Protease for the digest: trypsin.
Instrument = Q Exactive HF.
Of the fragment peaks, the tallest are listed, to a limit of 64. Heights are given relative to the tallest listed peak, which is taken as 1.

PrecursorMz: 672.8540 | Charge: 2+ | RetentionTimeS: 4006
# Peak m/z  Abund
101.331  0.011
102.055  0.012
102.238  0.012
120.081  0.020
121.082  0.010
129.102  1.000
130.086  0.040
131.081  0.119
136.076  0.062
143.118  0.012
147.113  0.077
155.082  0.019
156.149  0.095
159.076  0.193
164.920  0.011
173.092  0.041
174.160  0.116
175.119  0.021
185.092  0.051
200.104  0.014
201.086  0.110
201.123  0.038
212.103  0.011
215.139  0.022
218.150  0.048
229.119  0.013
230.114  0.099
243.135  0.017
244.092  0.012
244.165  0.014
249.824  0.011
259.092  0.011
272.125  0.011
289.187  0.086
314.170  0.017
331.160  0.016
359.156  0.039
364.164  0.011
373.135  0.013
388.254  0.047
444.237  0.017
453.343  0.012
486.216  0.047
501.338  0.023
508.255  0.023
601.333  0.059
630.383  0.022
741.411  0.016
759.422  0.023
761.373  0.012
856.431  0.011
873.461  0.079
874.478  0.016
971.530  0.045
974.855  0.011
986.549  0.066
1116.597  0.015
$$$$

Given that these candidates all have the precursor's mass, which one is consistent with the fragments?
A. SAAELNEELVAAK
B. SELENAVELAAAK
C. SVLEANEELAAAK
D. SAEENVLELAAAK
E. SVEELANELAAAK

A
Series b and y, matched ions: 12 for A, 3 for B, 3 for C, 4 for D and 3 for E.

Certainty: almost certain
Fragment assignments: imm E at 102.055; y1-H2O at 129.102; y1-NH3 at 130.086; a2 at 131.081; y1 at 147.113; b2 at 159.076; y2-NH3 at 201.123; b3-H2O at 212.103; y2 at 218.150; b3 at 230.114; internal AAE at 272.125; y3 at 289.187; internal AEL at 314.170; a4 at 331.160; b4 at 359.156; internal NEE at 373.135; y4 at 388.254; internal ELNE at 486.216; y5 at 501.338; y6 at 630.383; y7-H2O at 741.411; y7 at 759.422; y8-NH3 at 856.431; y8 at 873.461; y9 at 986.549